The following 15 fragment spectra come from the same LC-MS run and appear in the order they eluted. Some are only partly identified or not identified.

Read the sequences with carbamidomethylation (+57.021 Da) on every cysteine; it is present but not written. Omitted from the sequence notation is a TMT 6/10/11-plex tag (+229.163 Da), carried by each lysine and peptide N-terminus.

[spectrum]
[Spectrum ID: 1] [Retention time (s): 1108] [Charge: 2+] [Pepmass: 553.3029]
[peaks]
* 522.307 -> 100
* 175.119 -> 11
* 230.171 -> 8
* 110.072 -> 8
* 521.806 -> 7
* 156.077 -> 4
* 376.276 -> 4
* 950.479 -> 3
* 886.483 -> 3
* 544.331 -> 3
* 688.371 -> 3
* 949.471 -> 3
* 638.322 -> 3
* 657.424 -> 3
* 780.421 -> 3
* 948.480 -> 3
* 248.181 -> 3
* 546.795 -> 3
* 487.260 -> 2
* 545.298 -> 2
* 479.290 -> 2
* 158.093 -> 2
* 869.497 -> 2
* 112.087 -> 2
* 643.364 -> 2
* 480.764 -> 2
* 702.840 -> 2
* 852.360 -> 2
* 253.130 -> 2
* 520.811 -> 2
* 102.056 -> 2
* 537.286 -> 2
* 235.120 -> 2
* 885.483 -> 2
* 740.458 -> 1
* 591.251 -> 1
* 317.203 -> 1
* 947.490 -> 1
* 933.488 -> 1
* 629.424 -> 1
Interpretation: CIANVGSR, probability 0.45
Peak identities: y1 at 175.119, whole tag at 230.171, b4 at 688.371, y1-NH3 at 158.093, imm(R-NH3) at 112.087

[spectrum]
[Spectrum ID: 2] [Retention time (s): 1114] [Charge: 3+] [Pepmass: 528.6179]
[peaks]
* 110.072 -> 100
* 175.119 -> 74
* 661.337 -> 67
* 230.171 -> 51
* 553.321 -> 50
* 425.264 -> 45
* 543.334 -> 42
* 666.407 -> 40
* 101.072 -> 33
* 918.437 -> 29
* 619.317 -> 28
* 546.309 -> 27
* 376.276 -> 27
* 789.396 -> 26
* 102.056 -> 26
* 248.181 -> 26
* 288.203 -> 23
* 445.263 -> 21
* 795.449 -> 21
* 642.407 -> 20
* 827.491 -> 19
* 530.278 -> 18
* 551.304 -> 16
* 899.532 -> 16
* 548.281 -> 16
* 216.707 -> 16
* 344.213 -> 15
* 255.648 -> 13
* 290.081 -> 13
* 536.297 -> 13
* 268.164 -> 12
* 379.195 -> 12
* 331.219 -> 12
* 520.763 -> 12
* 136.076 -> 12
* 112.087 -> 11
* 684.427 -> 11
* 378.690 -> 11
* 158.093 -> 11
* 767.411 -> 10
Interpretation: NTTDQELQHIR, probability 0.99
Peak identities: imm(H) at 110.072, y1 at 175.119, b4 at 661.337, whole tag at 230.171, y4 at 553.321, y3 at 425.264, y5 at 666.407, imm(Q) at 101.072, b6 at 918.437, b3 at 546.309, b5 at 789.396, imm(E) at 102.056, y2 at 288.203, b2 at 445.263, y6 at 795.449, b1 at 344.213, y4-NH3 at 536.297, imm(R-NH3) at 112.087, y1-NH3 at 158.093

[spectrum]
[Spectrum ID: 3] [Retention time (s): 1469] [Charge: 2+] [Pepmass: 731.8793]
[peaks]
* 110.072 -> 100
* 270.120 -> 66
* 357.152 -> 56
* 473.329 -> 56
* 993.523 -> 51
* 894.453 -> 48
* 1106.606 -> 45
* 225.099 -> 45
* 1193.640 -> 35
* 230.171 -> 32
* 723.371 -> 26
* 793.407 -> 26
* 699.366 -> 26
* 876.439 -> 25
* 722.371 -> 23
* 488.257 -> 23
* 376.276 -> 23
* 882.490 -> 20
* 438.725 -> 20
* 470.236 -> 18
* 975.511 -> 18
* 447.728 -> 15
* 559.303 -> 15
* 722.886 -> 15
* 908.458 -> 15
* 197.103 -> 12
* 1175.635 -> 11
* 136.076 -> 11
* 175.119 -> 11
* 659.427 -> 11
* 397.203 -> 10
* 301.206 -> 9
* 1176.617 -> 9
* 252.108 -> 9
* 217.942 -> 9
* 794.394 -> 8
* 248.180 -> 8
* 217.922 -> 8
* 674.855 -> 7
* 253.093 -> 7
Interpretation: ASGNYATVISHN, probability 0.99
Peak identities: imm(H) at 110.072, y2 at 270.120, y3 at 357.152, b8 at 993.523, b7 at 894.453, b9 at 1106.606, SH internal at 225.099, b10 at 1193.640, whole tag at 230.171, p-NH3 2+ at 723.371, b6 at 793.407, b7-H2O at 876.439, b5 at 722.371, y4 at 470.236, b8-H2O at 975.511, b4 at 559.303, SH-CO internal at 197.103, b10-H2O at 1175.635, imm(Y) at 136.076, b1 at 301.206, b10-NH3 at 1176.617, y2-H2O at 252.108, y2-NH3 at 253.093

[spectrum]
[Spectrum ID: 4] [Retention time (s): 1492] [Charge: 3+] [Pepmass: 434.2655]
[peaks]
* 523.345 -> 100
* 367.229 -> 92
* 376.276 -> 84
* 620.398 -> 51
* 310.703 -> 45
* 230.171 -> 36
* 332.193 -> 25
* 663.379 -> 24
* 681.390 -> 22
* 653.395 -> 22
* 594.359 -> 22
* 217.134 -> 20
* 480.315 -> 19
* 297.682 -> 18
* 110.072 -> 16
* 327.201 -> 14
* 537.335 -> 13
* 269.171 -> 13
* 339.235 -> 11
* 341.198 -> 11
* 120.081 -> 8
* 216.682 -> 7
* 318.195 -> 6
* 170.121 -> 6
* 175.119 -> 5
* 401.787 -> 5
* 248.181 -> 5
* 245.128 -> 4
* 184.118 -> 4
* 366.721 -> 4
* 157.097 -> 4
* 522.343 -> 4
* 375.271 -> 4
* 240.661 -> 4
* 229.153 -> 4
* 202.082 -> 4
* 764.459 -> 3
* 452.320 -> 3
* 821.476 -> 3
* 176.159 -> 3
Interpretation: HIGGSPFK, probability 0.99
Peak identities: y2 at 523.345, b1 at 367.229, y1 at 376.276, y3 at 620.398, y3 2+ at 310.703, whole tag at 230.171, b5-H2O 2+ at 332.193, b5-H2O at 663.379, b5 at 681.390, a5 at 653.395, b4 at 594.359, PF-CO internal at 217.134, b2 at 480.315, b4 2+ at 297.682, imm(H) at 110.072, b3 at 537.335, b3 2+ at 269.171, a1 at 339.235, b5 2+ at 341.198, imm(F) at 120.081, PF internal at 245.128, b1 2+ at 184.118, b2 2+ at 240.661, GGS internal at 202.082, y5 at 764.459, a2 at 452.320, y6 at 821.476

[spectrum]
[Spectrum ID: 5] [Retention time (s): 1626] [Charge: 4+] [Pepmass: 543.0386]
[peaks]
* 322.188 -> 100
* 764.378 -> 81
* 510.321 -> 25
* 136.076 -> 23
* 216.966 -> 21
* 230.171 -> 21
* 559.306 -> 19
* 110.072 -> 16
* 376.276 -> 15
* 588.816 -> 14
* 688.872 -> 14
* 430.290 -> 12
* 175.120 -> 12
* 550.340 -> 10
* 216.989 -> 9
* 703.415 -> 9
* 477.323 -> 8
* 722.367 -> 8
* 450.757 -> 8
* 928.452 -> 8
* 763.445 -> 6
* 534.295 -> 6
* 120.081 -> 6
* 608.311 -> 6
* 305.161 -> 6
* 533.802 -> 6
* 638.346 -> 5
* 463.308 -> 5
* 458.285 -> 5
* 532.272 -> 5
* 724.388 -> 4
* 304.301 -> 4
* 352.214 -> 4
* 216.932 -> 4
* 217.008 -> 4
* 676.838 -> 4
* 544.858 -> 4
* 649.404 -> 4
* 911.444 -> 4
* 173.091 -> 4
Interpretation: none found

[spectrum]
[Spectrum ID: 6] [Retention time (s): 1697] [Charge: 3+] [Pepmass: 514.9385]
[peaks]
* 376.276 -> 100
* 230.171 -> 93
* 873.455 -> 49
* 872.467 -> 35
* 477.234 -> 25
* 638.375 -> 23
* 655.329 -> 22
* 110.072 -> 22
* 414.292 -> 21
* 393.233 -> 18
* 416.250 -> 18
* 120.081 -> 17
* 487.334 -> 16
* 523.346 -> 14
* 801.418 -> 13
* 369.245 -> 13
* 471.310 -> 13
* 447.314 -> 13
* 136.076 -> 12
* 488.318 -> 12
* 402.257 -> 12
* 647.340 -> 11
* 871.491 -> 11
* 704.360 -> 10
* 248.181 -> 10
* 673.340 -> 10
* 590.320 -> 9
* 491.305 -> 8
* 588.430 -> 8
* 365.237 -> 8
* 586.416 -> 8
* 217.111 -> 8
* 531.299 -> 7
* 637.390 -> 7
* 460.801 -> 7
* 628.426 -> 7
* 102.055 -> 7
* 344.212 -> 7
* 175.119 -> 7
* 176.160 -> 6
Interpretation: SCLGGSDNFK, probability 0.99
Peak identities: y1 at 376.276, whole tag at 230.171, b2 at 477.234, imm(F) at 120.081, y2 at 523.346, b4 at 647.340, b5 at 704.360, b3 at 590.320, y3 at 637.390

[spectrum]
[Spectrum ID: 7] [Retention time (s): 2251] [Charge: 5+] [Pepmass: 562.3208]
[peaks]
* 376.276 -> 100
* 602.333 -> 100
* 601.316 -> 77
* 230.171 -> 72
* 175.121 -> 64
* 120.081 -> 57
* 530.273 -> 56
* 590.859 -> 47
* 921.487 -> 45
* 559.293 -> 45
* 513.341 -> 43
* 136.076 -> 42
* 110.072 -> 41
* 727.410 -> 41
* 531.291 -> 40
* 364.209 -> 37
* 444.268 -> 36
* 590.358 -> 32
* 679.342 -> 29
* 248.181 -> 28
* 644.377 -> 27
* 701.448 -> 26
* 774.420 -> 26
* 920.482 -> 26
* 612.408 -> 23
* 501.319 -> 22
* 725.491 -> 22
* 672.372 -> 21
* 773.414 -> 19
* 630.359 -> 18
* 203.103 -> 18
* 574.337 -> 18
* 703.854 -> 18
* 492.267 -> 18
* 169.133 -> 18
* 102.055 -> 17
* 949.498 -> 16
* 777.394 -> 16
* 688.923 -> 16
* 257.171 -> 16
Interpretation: GAGDAM[Oxidation]EN[Deamidated]GKPGPVQVVLVHK, probability 0.80
Peak identities: y1 at 376.276, b5 at 601.316, whole tag at 230.171, b4 at 530.273, y2 at 513.341, imm(H) at 110.072, y11 2+ at 701.448, y3 at 612.408, y4 at 725.491, b10 2+ at 703.854, imm(E) at 102.055, y2 2+ at 257.171

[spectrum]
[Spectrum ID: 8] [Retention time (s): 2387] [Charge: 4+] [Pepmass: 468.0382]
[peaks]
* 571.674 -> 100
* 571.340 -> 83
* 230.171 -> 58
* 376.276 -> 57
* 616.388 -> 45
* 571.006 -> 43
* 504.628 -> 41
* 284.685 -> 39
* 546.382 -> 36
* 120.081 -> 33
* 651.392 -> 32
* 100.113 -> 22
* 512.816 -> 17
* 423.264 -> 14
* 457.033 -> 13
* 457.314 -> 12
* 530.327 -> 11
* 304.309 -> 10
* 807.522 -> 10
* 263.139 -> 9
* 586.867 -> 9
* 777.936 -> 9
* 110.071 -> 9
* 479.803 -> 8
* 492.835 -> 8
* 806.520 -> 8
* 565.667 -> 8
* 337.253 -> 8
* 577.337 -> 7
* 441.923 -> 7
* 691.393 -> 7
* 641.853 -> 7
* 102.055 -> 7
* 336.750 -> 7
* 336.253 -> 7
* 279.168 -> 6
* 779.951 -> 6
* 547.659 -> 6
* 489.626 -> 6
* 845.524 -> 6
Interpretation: KEELTLEGIK + a sodium ion in place of a proton (+21.982 Da) (site open), probability 0.90
Peak identities: whole tag at 230.171, y1 at 376.276, y3 at 546.382, y7 2+ at 512.816, b3 2+ at 423.264, b5 2+ at 530.327, b6 2+ at 586.867, b4 2+ at 479.803, y8 2+ at 577.337, y9 2+ at 641.853, imm(E) at 102.055

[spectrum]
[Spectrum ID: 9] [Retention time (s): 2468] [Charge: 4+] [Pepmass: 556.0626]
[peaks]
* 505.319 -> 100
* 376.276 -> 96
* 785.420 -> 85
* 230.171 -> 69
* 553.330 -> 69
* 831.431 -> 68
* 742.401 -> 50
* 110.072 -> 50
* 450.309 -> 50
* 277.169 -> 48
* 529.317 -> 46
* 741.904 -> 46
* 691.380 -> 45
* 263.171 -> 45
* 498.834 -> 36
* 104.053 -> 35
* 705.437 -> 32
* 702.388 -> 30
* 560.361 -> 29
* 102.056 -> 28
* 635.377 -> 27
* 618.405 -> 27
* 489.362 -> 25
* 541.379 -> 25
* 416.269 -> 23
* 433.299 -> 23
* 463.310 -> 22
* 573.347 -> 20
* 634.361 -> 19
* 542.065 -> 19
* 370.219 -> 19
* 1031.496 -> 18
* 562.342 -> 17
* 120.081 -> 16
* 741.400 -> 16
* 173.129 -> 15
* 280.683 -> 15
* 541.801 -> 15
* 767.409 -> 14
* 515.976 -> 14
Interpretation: VSHVSTGGGASLELLEGK with a sodium ion in place of a proton (+21.982 Da) (unlocalised), probability 0.90
Peak identities: y1 at 376.276, y14 2+ at 785.420, whole tag at 230.171, b3 at 553.330, y13 2+ iso1 at 742.401, imm(H) at 110.072, b3 2+ at 277.169, y13 2+ at 741.904, y12 2+ at 691.380, imm(E) at 102.056, b2 at 416.269, y2 at 433.299, y10 2+ at 634.361, b5 2+ at 370.219, y3 at 562.342

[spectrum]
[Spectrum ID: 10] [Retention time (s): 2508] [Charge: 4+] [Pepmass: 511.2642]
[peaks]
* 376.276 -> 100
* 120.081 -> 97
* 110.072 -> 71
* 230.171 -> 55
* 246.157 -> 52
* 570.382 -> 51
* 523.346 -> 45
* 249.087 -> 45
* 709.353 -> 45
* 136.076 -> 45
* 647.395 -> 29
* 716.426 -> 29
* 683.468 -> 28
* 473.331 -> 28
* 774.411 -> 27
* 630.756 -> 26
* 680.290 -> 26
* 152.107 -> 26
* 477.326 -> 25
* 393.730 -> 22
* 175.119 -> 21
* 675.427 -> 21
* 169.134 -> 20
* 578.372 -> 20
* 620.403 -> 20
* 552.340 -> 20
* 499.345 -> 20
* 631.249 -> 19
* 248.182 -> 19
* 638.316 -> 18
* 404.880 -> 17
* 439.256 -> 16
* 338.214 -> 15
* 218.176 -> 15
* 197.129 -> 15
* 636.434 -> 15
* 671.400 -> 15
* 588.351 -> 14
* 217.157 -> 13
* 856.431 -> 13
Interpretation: LVGAIVYYDGQHNDAR with a sodium ion in place of a proton (+21.982 Da) (unlocalised), probability 0.40
Peak identities: imm(H) at 110.072, whole tag at 230.171, y2 at 246.157, b4 at 570.382, imm(Y) at 136.076, b5 at 683.468, y10 2+ at 630.756, y11 2+ at 680.290, y1 at 175.119, b3 at 499.345

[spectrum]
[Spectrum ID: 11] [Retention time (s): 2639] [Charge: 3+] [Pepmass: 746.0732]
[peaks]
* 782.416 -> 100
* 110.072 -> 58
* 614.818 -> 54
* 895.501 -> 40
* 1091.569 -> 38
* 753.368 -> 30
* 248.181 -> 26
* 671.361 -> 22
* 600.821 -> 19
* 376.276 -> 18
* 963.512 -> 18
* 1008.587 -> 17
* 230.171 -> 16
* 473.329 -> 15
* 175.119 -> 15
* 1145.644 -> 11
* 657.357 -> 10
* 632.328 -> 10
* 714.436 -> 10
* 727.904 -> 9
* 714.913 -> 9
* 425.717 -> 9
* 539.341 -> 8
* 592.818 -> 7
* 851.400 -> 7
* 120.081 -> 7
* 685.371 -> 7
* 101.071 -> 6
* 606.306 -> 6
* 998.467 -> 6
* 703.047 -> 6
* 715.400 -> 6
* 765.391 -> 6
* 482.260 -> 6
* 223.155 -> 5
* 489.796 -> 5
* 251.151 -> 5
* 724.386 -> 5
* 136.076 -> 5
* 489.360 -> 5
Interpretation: Q[Ammonia-loss]NPSNPLQHIIPGPNLER, probability 0.15 / QNPSN[Ammonia-loss]PLQHIIPGPNLER, probability 0.10 / QN[Ammonia-loss]PSNPLQHIIPGPNLER, probability 0.10
The site of the modification is ambiguous.
Peak identities for the first candidate: y7 at 782.416, imm(H) at 110.072, b9 2+ at 614.818, y8 at 895.501, b8 at 1091.569, b5 at 753.368, b10 2+ at 671.361, b7 at 963.512, y9 at 1008.587, whole tag at 230.171, y1 at 175.119, y10 at 1145.644, b11 2+ at 727.904, imm(Q) at 101.071, b9-NH3 2+ at 606.306, y7-NH3 at 765.391, HI-CO internal at 223.155, HI internal at 251.151

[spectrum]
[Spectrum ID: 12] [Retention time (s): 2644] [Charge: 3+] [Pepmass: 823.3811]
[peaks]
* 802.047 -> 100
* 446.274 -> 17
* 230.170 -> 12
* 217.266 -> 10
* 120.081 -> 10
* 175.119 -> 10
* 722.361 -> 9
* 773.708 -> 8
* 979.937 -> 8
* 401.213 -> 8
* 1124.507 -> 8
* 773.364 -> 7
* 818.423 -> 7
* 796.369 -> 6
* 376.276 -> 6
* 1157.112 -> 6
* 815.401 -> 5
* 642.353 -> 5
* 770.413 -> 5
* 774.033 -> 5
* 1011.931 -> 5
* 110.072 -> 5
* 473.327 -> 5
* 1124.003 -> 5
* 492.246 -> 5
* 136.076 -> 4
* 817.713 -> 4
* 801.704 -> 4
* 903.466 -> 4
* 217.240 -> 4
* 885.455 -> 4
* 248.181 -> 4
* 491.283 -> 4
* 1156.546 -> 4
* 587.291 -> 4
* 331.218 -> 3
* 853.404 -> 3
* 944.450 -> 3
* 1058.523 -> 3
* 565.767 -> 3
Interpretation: EM[Oxidation]EENFALEAANYQDTIGR + a sodium ion in place of a proton (+21.982 Da) (site open), probability 0.40
Peak identities: p-CH4SO 3+ at 802.047, y4 at 446.274, whole tag at 230.170, imm(F) at 120.081, y1 at 175.119, imm(Y) at 136.076, p-NH3 3+ at 817.713, a1 at 331.218, y10 2+ at 565.767

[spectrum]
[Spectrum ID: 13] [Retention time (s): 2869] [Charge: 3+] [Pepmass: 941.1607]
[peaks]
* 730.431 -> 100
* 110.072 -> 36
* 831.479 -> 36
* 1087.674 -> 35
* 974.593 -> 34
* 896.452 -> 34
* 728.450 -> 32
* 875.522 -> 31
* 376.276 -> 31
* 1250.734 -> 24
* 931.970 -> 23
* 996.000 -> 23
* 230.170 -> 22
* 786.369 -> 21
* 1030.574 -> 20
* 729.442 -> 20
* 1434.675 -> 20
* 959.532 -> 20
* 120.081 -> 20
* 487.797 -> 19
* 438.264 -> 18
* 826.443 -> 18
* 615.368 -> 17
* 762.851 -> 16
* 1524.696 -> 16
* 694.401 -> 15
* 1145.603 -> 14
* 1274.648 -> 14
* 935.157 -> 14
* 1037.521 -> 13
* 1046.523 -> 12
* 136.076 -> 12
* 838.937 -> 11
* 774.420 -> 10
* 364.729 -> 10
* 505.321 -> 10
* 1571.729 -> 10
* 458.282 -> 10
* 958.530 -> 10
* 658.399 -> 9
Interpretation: ASNLIFVLYHCEDAQTPQEK, probability 0.99
Peak identities: y4 at 730.431, imm(H) at 110.072, y5 at 831.479, b8 at 1087.674, b7 at 974.593, b13 2+ at 896.452, b5 at 728.450, b6 at 875.522, y1 at 376.276, b9 at 1250.734, b14 2+ at 931.970, b15 2+ at 996.000, whole tag at 230.170, y11 2+ at 786.369, y7 at 1030.574, y10 at 1434.675, y6 at 959.532, imm(F) at 120.081, b4 at 615.368, b10 2+ at 694.401, y8 at 1145.603, y9 at 1274.648, p-H2O 3+ at 935.157, b16-H2O 2+ at 1037.521, b16 2+ at 1046.523, imm(Y) at 136.076, b12 2+ at 838.937, b11 2+ at 774.420, y2 at 505.321, y11 at 1571.729

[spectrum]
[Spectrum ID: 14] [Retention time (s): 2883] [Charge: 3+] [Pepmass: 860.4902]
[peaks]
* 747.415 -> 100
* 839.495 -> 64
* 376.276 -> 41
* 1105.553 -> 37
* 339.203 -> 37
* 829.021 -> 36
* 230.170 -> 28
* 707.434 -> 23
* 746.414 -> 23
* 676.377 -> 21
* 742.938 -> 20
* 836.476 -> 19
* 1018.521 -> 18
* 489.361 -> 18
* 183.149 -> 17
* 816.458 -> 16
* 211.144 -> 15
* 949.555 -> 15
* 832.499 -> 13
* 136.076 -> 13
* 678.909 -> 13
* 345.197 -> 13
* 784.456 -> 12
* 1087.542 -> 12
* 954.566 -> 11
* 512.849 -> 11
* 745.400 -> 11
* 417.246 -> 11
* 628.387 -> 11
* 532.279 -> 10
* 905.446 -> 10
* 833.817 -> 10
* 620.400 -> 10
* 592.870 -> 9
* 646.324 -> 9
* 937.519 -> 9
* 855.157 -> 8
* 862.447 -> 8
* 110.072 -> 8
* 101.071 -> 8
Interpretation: AGKPVICANQMLESMIK at M+2, probability 0.55 / AGKPVICAN[Deamidated]QMLESMIK at M+1, probability 0.35 / AGKPVICANQ[Deamidated]MLESMIK at M+1, probability 0.10
A deamidated peptide is hard to tell from a heavier isotope of the unmodified one.
Peak identities for the first candidate: y1 at 376.276, whole tag at 230.170, y4 at 707.434, y5 at 836.476, y2 at 489.361, y6 at 949.555, b6 2+ at 512.849, b8 2+ at 628.387, y3 at 620.400, b7 2+ at 592.870, imm(Q) at 101.071

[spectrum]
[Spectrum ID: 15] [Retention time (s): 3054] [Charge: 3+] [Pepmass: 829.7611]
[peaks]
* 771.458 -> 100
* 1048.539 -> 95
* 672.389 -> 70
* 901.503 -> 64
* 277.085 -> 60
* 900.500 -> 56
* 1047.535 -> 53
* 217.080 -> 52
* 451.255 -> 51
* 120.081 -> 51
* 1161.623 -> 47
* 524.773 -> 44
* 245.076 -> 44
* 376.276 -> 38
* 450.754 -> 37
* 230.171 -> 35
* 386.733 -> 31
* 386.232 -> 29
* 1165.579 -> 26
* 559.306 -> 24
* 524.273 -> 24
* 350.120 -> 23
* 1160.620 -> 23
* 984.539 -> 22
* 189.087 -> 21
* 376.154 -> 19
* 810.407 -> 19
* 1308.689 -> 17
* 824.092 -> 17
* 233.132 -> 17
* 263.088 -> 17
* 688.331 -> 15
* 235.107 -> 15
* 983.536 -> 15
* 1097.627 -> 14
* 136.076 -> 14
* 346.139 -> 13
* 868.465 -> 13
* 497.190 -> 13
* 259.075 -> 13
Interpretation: ELQAQIAELQEDFESEK with a sodium ion in place of a proton (+21.982 Da); the site is not settled, probability 0.35 / GM[Oxidation]CAPRPQCSILQGFHRRA, probability 0.15
Another sequence also explains some of the peaks.
Peak identities for the first candidate: imm(F) at 120.081, y1 at 376.276, whole tag at 230.171, p-NH3 3+ at 824.092, y9 2+ at 688.331, y5 at 868.465

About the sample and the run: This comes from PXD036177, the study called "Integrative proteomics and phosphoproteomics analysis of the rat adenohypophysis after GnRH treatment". Organism: Rattus norvegicus. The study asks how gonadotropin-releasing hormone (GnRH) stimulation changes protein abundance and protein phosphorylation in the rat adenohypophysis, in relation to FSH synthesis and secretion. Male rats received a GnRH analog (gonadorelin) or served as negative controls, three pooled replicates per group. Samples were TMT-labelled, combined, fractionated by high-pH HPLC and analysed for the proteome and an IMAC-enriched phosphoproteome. Sample details: material: adenohypophysis; multiplexed conditions: negative control and GnRH (gonadorelin) treated. Digestion was done with trypsin. The instrument was Q Exactive HF, and the fragmentation method was HCD.